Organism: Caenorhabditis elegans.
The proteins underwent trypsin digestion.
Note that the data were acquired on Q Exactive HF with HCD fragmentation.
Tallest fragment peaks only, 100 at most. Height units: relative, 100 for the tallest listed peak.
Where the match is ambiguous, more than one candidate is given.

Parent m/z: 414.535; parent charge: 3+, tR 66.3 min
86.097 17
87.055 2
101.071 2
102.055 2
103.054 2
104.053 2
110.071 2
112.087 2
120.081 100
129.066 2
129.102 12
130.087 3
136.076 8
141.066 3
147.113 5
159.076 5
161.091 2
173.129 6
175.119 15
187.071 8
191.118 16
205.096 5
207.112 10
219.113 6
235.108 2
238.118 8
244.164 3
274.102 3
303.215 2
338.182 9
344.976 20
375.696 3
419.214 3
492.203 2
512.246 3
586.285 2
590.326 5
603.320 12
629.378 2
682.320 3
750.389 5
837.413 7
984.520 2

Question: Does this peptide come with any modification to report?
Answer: No modification to report.

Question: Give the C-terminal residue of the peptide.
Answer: That is arginine (R).

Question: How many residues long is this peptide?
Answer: The peptide is 11 residues long.

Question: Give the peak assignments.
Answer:
* 87.06 = imm. N
* 101.07 = internal AG-CO
* 102.06 = imm. E
* 112.09 = imm. R-NH3
* 120.08 = imm. F
* 129.07 = internal AG
* 159.08 = internal GE-CO
* 175.12 = y1
* 187.07 = internal GE
* 191.12 = a2
* 205.10 = internal FG
* 207.11 = internal SF-CO
* 219.11 = b2
* 235.11 = internal SF
* 274.10 = internal GES
* 303.22 = y2
* 375.70 = y6++
* 419.21 = y7++
* 492.20 = b5
* 512.25 = y9++
* 603.32 = y5
* 750.39 = y6
* 837.41 = y7

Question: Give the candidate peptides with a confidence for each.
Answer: FAGESFGNEKR (99%)

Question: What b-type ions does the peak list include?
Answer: b2 and b5.

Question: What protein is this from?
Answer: Puromycin-sensitive aminopeptidase (pam-1, Q4TT88), residues 882 to 892.

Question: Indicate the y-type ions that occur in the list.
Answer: y1, y2, y5, y6, y7 and y9.

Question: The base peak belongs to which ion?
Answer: The ion at m/z 120.081 is imm. F, corresponding to the immonium ion of phenylalanine.